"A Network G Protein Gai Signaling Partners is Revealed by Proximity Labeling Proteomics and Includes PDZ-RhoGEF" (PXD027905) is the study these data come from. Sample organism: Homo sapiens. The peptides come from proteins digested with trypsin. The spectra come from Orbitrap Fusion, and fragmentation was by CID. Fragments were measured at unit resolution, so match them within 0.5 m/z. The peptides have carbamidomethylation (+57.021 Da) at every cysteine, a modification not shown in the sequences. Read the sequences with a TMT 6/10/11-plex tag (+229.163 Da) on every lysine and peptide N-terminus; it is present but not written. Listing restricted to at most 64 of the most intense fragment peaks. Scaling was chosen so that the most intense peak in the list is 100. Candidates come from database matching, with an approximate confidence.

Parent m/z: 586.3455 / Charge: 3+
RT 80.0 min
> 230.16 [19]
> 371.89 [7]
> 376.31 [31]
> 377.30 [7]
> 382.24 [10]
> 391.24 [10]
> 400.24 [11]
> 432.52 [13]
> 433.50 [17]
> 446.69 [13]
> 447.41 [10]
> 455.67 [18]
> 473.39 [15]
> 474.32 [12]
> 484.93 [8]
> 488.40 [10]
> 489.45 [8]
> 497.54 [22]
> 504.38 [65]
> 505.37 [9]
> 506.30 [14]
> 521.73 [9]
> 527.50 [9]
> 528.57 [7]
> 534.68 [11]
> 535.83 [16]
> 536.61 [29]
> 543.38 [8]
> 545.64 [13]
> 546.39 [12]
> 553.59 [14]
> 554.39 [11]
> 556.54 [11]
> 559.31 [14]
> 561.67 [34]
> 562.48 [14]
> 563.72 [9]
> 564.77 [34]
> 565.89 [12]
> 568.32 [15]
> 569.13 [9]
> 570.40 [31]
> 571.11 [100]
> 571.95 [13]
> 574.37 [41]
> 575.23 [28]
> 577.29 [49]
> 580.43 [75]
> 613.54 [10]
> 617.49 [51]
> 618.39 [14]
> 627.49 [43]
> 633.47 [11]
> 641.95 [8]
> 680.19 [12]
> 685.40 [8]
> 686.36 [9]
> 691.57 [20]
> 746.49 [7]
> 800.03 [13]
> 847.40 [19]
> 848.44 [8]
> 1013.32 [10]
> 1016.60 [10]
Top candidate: TVLHTETEIQK (high)
Modified residues: only the fixed ones
Calculated monoisotopic mass: 1756.0136 Da
Mass error: +0.6 ppm
Bond coverage: 7 of 10
Source protein: Guanine nucleotide exchange protein SMCR8 (SMCR8, Q8TEV9)
Species: Homo sapiens
Peak labels: y(1)+ at 376.31, y(1)+ 13C at 377.30, b(5)++ at 391.24, b(7)-H2O++ at 497.54, y(2)+ at 504.38, y(2)+ 13C at 505.37, b(7)++ at 506.30, b(3)+ at 543.38, b(8)++ at 571.11, p-H2O+++ at 580.43, y(3)+ at 617.49, y(3)+ 13C at 618.39, b(9)++ at 627.49, b(10)++ at 691.57, y(4)+ at 746.49, y(5)+ at 847.40, y(5)+ 13C at 848.44